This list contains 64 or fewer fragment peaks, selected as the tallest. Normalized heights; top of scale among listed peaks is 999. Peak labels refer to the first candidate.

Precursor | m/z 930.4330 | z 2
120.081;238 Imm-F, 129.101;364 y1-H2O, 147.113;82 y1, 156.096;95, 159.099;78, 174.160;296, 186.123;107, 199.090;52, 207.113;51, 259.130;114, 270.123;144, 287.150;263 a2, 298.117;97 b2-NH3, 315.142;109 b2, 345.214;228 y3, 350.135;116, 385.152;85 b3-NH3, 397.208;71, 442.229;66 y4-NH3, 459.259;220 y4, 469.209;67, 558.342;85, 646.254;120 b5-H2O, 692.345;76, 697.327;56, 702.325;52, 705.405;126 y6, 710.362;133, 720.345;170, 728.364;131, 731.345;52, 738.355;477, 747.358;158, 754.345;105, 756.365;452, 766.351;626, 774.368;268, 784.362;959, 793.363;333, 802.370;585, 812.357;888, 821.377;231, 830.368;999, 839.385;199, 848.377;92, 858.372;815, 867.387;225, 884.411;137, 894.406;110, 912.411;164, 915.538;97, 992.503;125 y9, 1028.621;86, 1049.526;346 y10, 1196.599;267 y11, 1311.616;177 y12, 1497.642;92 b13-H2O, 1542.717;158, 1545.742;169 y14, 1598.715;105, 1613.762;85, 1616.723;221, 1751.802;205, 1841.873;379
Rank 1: QWSFDFGATDFVNPTK
Probability correct: 99%
PTMs: none | Elemental formula: C87H118N20O26 | Explained intensity: 22% | Backbone bonds with an ion: 9 of 15 | Neutral mass: 1858.851 Da | Residues whose order the peaks leave open: Q1-W2, S3-F4, A8-D10, F11-V12, P14-T15

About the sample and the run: Protein digestion was performed with trypsin.